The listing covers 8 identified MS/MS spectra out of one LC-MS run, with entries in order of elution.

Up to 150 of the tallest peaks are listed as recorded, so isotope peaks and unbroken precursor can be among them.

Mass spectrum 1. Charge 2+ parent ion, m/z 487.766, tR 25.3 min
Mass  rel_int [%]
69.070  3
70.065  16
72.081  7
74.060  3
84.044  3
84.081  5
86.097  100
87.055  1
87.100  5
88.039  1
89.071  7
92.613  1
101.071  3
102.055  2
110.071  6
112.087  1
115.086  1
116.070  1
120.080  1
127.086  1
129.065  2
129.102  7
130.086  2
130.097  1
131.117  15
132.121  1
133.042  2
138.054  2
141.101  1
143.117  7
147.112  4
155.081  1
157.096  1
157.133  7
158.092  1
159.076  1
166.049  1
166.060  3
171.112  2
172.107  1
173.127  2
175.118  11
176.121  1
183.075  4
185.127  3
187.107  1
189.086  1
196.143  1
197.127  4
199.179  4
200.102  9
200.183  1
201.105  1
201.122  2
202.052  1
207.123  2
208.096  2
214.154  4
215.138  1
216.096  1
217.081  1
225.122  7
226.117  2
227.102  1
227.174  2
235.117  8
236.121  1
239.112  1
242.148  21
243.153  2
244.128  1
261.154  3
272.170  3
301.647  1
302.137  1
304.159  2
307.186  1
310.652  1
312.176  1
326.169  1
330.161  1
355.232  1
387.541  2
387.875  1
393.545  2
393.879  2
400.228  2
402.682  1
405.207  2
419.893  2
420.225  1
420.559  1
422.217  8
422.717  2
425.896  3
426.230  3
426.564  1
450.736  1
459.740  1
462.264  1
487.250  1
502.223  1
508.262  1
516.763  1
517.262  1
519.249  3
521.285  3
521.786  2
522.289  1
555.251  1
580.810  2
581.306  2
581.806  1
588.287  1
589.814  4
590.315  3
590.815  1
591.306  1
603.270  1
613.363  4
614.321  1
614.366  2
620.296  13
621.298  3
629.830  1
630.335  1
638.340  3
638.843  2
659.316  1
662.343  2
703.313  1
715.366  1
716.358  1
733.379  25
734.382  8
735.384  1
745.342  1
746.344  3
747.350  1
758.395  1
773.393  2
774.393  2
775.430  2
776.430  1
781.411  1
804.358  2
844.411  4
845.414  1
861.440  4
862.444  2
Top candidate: IQITNTER
Estimated probability: 0.99
Share of listed intensity explained: 50%
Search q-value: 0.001
Peaks accounted for:
86.097 imm(L/I)
733.379 y6
242.148 b2
620.296 y5
175.118 y1
734.382 y6 iso1
422.217 y7-H2O²⁺
225.122 b2-NH3
87.100 imm(L/I) iso1
844.411 y7-NH3
197.127 internal IT-H2O
214.154 a2
861.440 y7
519.249 y4
621.298 y5 iso1
101.071 imm(Q)
74.060 imm(T)
84.044 imm(E-H2O)
422.717 y7-H2O²⁺ iso1
102.055 imm(E)
243.153 b2 iso1
862.444 y7 iso1
304.159 y2
405.207 y3
845.414 y7-NH3 iso1
87.055 imm(N)
216.096 internal TN
112.087 imm(R-NH3)
603.270 y5-NH3
310.652 y5²⁺
158.092 y1-NH3
735.384 y6 iso2
302.137 y5-NH3²⁺
215.138 internal IT
502.223 y4-NH3
176.121 y1 iso1
355.232 b3
716.358 y6-NH3
715.366 y6-H2O
301.647 y5-H2O²⁺

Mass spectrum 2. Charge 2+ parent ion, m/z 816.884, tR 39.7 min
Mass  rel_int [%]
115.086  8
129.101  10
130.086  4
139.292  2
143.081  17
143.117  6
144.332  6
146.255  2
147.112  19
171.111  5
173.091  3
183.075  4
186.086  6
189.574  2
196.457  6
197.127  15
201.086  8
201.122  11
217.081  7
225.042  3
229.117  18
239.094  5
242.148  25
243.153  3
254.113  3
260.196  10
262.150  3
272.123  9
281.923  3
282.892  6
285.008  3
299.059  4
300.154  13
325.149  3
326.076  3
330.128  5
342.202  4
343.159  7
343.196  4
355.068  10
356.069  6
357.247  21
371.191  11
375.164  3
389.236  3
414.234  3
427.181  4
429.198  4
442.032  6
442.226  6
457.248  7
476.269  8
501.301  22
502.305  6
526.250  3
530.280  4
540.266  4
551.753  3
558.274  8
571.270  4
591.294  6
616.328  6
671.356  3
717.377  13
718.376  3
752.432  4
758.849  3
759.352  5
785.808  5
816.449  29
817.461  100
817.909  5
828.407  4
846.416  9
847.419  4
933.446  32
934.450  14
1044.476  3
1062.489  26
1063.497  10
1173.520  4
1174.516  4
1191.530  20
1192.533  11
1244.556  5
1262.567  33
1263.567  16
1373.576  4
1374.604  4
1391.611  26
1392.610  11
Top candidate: AAVEAEESETDGSPIK
Estimated probability: 0.99
Share of listed intensity explained: 61%
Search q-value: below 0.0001
Peaks accounted for:
1262.567 y12
933.446 y9
1062.489 y10
1391.611 y13
242.148 b3
501.301 y5
357.247 y3
1191.530 y11
147.112 y1
229.117 internal VE
143.081 b2
1263.567 y12 iso1
934.450 y9 iso1
300.154 internal AVE
717.377 y7
371.191 b4
1192.533 y11 iso1
1392.610 y13 iso1
201.122 internal VE-CO
129.101 y1-H2O
260.196 y2
1063.497 y10 iso1
846.416 y8
201.086 internal EA
115.086 a2
217.081 internal ES
616.328 y6
502.305 y5 iso1
143.117 internal AV-CO
442.226 b5
1244.556 y12-H2O
171.111 internal AV
330.128 internal EAE
183.075 internal EA-H2O
828.407 y8-H2O
571.270 b6
1173.520 y11-H2O
1174.516 y11-H2O iso1
429.198 internal VEAE
343.196 a4
847.419 y8 iso1
130.086 y1-NH3
414.234 a5
173.091 internal EA-CO
1044.476 y10-H2O
718.376 y7 iso1
243.153 b3 iso1

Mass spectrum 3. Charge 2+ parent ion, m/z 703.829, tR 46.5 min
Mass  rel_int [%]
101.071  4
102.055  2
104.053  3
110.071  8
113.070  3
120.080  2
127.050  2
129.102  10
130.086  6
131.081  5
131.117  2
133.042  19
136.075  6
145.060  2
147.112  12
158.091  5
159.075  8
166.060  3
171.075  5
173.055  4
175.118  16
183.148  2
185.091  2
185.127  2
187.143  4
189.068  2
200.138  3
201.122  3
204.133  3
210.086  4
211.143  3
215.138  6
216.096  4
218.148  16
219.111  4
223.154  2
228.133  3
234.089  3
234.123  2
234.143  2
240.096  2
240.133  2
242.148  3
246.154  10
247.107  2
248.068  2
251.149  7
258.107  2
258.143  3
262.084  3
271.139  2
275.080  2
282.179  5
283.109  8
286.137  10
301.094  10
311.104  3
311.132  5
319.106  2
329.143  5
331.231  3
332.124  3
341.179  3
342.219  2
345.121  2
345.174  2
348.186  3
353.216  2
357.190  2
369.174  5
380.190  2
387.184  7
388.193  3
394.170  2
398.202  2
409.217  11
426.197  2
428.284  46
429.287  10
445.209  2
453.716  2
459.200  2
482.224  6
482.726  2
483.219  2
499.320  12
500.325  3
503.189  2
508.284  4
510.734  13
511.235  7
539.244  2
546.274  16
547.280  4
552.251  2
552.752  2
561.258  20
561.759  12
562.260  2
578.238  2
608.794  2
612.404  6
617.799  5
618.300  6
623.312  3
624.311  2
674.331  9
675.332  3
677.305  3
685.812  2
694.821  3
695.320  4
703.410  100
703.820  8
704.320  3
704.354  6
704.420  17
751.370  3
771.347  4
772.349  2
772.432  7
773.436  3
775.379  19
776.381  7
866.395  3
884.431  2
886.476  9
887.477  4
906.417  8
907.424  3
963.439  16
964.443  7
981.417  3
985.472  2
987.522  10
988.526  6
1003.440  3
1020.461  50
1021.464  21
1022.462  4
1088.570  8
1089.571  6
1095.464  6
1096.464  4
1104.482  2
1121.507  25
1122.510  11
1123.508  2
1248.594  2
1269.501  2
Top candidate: GDLTGGMTQHYAR
Estimated probability: 0.99
Share of listed intensity explained: 46%
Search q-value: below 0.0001
Peaks accounted for:
1020.461 y9
1121.507 y10
1021.464 y9 iso1
561.258 y10²⁺
775.379 y6
546.274 y4
963.439 y8
175.118 y1
510.734 y9²⁺
561.759 y10²⁺ iso1
409.217 y3
1122.510 y10 iso1
286.137 b3
246.154 y2
674.331 y5
110.071 imm(H)
906.417 y7
703.820 p²⁺
159.075 internal TG
964.443 y8 iso1
387.184 b4
511.235 y9²⁺ iso1
776.381 y6 iso1
215.138 internal LT
136.075 imm(Y)
618.300 y11²⁺ iso1
482.224 y8²⁺
369.174 b4-H2O
158.091 y1-NH3
131.081 internal TG-CO
617.799 y11²⁺
187.143 internal LT-CO
216.096 internal TGG
173.055 b2
101.071 imm(Q)
547.280 y4 iso1
695.320 p-H2O²⁺ iso1
1022.462 y9 iso2
258.143 a3
675.332 y5 iso1
1003.440 y9-NH3
104.053 imm(M)
694.821 p-H2O²⁺
704.320 p²⁺ iso1
907.424 y7 iso1
388.193 y6²⁺
482.726 y8²⁺ iso1
145.060 a2
608.794 y11-H2O²⁺
453.716 y7²⁺
426.197 b5-H2O
483.219 b6-H2O
1104.482 y10-NH3
552.251 y10-H2O²⁺
552.752 y10-H2O²⁺ iso1
562.260 y10²⁺ iso2
1123.508 y10 iso2
189.068 internal GM

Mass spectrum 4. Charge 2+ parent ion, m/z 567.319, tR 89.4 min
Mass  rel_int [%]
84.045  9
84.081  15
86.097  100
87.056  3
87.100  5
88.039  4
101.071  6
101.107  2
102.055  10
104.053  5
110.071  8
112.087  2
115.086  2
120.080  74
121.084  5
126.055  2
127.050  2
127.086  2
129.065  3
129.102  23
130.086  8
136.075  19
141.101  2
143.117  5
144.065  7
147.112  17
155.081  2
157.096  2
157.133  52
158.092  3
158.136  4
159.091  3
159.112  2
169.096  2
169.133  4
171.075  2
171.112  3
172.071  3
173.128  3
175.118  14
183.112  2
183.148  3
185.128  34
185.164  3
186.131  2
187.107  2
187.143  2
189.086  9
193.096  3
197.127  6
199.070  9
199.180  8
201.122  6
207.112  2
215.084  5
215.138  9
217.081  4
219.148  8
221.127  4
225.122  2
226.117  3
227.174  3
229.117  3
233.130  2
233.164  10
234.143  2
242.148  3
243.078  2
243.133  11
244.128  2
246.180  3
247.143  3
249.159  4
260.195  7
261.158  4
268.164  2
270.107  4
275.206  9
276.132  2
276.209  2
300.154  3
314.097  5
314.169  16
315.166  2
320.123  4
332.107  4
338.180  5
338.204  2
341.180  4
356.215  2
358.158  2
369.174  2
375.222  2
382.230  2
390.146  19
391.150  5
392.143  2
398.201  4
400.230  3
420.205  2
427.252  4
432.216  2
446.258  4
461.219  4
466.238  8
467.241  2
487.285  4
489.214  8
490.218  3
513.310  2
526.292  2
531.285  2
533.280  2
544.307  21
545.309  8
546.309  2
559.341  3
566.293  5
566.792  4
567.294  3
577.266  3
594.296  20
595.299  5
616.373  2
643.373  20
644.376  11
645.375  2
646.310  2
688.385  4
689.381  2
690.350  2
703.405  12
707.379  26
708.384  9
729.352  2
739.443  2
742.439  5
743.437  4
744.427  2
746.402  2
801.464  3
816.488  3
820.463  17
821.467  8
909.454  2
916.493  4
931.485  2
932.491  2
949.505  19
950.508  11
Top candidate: ALELLQQYR
Estimated probability: 0.99
Share of listed intensity explained: 40%
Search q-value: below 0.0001
Peaks accounted for:
86.097 imm(L/I)
157.133 a2
185.128 b2
707.379 y5
594.296 y4
136.075 imm(Y)
949.505 y7
820.463 y6
314.169 b3
175.118 y1
950.508 y7 iso1
102.055 imm(E)
84.045 imm(E-H2O)
708.384 y5 iso1
466.238 y3
821.467 y6 iso1
101.071 imm(Q)
595.299 y4 iso1
338.180 y2
87.100 imm(L/I) iso1
427.252 b4
158.136 a2 iso1
158.092 y1-NH3
577.266 y4-NH3
186.131 b2 iso1
356.215 internal LEL
690.350 y5-NH3
112.087 imm(R-NH3)
338.204 internal LEL-H2O
467.241 y3 iso1

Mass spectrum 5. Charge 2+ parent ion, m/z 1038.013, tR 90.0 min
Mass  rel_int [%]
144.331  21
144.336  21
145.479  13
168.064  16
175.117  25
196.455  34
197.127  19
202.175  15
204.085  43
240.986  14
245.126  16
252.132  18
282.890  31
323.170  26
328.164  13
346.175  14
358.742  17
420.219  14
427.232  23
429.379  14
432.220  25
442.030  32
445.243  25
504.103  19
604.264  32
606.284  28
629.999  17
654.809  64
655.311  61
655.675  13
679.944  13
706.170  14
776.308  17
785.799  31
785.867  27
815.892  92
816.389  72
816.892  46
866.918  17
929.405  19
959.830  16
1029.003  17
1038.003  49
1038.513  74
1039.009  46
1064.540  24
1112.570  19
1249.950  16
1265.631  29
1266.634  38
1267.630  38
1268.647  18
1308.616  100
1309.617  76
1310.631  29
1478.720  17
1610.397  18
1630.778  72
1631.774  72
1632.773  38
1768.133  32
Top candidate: VPFTPGPAPPPLQGDGDQER
Estimated probability: 0.90
Share of listed intensity explained: 62%
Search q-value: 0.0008
Peaks accounted for:
1308.616 y12
815.892 y16²⁺
1309.617 y12 iso1
1038.513 p²⁺ iso1
816.389 y16²⁺ iso1
1630.778 y16
1631.774 y16 iso1
654.809 y12²⁺
655.311 y12²⁺ iso1
1038.003 p²⁺
1039.009 p²⁺ iso2
816.892 y16²⁺ iso2
1632.773 y16 iso2
604.264 y5
1310.631 y12 iso2
606.284 y11²⁺
323.170 internal PGPA
432.220 y3
445.243 b4
175.117 y1
427.232 b4-H2O
197.127 b2
252.132 internal PGP
776.308 y7
1029.003 p-H2O²⁺
245.126 internal PF
346.175 internal PFT
328.164 internal PFT-H2O

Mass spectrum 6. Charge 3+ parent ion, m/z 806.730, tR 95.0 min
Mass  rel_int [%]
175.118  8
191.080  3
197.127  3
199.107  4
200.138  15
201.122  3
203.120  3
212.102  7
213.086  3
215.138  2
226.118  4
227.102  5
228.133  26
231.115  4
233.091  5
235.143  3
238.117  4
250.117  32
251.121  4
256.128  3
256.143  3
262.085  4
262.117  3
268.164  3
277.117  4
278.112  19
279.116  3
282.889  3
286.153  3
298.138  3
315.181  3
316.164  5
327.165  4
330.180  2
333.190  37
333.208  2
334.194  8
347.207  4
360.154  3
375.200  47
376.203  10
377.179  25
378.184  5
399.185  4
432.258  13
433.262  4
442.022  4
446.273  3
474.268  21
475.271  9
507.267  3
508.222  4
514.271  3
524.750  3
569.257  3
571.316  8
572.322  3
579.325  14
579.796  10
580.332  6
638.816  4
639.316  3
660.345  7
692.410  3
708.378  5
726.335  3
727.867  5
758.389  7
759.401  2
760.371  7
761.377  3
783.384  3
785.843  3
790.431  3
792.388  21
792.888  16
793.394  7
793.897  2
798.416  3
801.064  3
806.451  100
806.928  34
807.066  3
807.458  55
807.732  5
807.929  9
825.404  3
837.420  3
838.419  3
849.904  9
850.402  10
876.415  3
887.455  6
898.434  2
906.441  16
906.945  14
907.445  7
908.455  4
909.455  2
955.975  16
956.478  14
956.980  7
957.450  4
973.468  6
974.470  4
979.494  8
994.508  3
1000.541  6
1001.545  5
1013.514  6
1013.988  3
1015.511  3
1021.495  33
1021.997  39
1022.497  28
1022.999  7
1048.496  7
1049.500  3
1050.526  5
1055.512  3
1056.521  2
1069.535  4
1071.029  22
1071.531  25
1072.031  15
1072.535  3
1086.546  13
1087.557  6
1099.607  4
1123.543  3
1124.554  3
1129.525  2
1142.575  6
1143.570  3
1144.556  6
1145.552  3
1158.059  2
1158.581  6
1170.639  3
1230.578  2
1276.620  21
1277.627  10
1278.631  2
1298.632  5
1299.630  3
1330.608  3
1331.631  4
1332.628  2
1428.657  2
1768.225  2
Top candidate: NYVMVLDERPDLPTSSSPQNR
Estimated probability: 0.99
Share of listed intensity explained: 37%
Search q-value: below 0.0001
Peaks accounted for:
1021.997 y18²⁺ iso1
1021.495 y18²⁺
250.117 a2
1022.497 y18²⁺ iso2
377.179 b3
1071.531 y19²⁺ iso1
1071.029 y19²⁺
792.388 y14²⁺
278.112 b2
955.975 y17²⁺
792.888 y14²⁺ iso1
906.441 y16²⁺
1072.031 y19²⁺ iso2
906.945 y16²⁺ iso1
956.478 y17²⁺ iso1
1086.546 y10
850.402 y15²⁺ iso1
849.904 y15²⁺
175.118 y1
956.980 y17²⁺ iso2
907.445 y16²⁺ iso2
1022.999 y18²⁺ iso3
793.394 y14²⁺ iso2
1087.557 y10 iso1
973.468 y9
727.867 y13²⁺
1298.632 y12
378.184 b3 iso1
974.470 y9 iso1
508.222 b4
251.121 a2 iso1
360.154 b3-NH3
514.271 y4
1072.535 y19²⁺ iso3
279.116 b2 iso1
1299.630 y12 iso1
876.415 y8
783.384 y14-H2O²⁺
793.897 y14²⁺ iso3
330.180 internal VMV

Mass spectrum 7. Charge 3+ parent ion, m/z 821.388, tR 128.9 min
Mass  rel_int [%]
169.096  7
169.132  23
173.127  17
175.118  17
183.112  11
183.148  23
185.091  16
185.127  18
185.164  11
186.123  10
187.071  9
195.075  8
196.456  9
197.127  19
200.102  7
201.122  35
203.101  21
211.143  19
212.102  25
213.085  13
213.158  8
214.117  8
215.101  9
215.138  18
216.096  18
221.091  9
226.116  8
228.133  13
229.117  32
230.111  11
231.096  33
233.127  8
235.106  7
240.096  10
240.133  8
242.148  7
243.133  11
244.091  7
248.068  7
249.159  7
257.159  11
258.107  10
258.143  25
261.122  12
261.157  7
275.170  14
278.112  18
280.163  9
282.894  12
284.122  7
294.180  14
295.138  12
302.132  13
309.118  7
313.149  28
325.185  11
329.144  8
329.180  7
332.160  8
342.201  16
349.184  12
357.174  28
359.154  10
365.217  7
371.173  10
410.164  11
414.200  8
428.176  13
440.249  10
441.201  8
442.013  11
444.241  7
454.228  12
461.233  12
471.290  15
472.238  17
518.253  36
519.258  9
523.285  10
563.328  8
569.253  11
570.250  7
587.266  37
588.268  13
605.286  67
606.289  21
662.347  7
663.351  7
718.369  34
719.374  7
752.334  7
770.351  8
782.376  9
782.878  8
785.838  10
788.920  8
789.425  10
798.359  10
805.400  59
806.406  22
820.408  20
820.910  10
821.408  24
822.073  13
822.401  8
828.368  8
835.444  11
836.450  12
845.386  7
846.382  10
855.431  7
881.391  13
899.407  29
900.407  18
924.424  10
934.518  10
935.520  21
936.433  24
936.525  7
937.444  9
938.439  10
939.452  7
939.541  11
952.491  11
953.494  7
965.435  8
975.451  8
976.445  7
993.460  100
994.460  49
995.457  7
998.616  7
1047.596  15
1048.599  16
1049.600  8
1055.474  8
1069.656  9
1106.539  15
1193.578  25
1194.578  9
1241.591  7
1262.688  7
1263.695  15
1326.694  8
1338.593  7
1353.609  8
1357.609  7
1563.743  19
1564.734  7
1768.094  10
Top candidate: TEAGLDPNTPLC[Carbamidomethyl]SLGMSLSGGEQK
Estimated probability: 0.99
Share of listed intensity explained: 59%
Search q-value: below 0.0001
Peaks accounted for:
993.460 y10
605.286 y6
805.400 y8
994.460 y10 iso1
587.266 b6
518.253 y5
201.122 internal SL
718.369 y7
231.096 b2
229.117 internal LD
899.407 b9
357.174 internal AGLD
313.149 internal PNT
212.102 internal PN
258.143 y2-NH3
1193.578 y12
936.433 y9
183.148 internal PL-CO
806.406 y8 iso1
203.101 a2
606.289 y6 iso1
211.143 internal PL
1563.743 y15
216.096 internal NT
900.407 b9 iso1
472.238 b5
173.127 internal SL-CO
1106.539 y11
275.170 y2
588.268 b6 iso1
881.391 b9-H2O
213.085 b2-H2O
428.176 internal DPNT
302.132 b3
461.233 y4
454.228 b5-H2O
295.138 internal PNT-H2O
230.111 internal EQ-CO
569.253 b6-H2O
257.159 y2-H2O
183.112 internal SL-H2O
359.154 b4
371.173 internal PLC[Carbamidomethyl]
798.359 b8
258.107 internal EQ
240.096 internal EQ-H2O
523.285 internal PNTPL
938.439 y18²⁺
519.258 y5 iso1
937.444 y9 iso1
782.376 y15²⁺
187.071 internal GE
1194.578 y12 iso1
1353.609 y13
332.160 internal MSL
975.451 y10-H2O
782.878 y15²⁺ iso1
242.148 internal AGL
1338.593 b13-H2O
244.091 internal GGE
719.374 y7 iso1
444.241 a5
995.457 y10 iso2
1564.734 y15 iso1
248.068 internal C[Carbamidomethyl]S
284.122 b3-H2O

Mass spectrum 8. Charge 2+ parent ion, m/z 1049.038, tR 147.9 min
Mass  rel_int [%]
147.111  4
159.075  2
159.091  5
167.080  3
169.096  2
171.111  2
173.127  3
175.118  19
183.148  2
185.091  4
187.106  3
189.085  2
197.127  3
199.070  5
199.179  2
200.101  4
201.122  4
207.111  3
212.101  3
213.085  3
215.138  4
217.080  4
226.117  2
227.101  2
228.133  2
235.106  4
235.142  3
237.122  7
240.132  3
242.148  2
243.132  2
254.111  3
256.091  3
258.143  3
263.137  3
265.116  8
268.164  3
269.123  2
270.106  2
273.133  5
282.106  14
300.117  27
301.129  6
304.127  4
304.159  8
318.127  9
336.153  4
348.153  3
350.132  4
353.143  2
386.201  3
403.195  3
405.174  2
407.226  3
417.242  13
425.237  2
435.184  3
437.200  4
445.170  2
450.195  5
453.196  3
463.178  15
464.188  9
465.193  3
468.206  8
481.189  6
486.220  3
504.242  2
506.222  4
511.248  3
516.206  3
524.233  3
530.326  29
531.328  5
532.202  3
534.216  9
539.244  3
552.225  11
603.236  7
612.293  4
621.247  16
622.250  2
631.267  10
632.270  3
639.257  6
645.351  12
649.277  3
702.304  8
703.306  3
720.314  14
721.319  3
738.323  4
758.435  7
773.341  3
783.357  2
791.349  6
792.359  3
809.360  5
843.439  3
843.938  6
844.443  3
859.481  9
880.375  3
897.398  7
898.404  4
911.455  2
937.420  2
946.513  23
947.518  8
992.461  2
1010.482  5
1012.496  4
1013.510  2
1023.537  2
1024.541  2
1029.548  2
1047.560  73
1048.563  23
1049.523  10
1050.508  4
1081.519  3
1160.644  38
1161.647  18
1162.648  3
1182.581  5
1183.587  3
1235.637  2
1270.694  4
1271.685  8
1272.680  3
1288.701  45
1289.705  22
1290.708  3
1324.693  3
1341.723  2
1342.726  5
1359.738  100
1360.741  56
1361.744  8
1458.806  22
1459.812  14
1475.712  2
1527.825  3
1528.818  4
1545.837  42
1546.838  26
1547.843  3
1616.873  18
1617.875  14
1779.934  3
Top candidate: DTTYASVAQITSTLDLLER
Estimated probability: 0.99
Share of listed intensity explained: 68%
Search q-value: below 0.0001
Peaks accounted for:
1359.738 y12
1360.741 y12 iso1
1288.701 y11
1545.837 y14
1160.644 y10
530.326 y4
300.117 b3-H2O
1546.838 y14 iso1
946.513 y8
1458.806 y13
1289.705 y11 iso1
175.118 y1
1616.873 y15
1161.647 y10 iso1
621.247 b6-H2O
463.178 b4-H2O
1459.812 y13 iso1
1617.875 y15 iso1
720.314 b7-H2O
417.242 y3
645.351 y5
552.225 b5
534.216 b5-H2O
859.481 y7
318.127 b3
265.116 internal TY
304.159 y2
947.518 y8 iso1
1361.744 y12 iso2
1271.685 y11-NH3
758.435 y6
237.122 internal TY-CO
639.257 b6
481.189 b4
791.349 b8-H2O
199.070 b2-H2O
809.360 b8
531.328 y4 iso1
217.080 b2
235.106 internal YA
1270.694 y11-H2O
215.138 internal IT
738.323 b7
336.153 internal TYA
437.200 internal TTYA
1528.818 y14-NH3
200.101 internal AQ
240.132 internal ASV-H2O
721.319 b7-H2O iso1
792.359 b8-H2O iso1
197.127 internal IT-H2O
1162.648 y10 iso2
1290.708 y11 iso2
1779.934 y16
386.201 internal SVAQ
453.196 a4
187.106 internal SV
258.143 internal ASV
1527.825 y14-H2O
1547.843 y14 iso2
1272.680 y11-NH3 iso1
207.111 internal YA-CO
524.233 a5
171.111 internal VA
1341.723 y12-H2O
937.420 b9
622.250 b6-H2O iso1
242.148 internal QI
159.075 internal AS
189.085 a2
1029.548 y9-H2O
169.096 internal SV-H2O
243.132 internal LE

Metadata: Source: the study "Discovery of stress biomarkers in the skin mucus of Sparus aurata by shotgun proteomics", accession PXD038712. This sample is of Sparus aurata origin. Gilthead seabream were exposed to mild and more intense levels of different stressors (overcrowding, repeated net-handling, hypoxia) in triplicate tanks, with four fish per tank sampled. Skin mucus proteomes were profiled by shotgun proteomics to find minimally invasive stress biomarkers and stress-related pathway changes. Sample details: material: skin mucus; treatment: hypoxia. The protease here was trypsin. Instrument used: Q Exactive.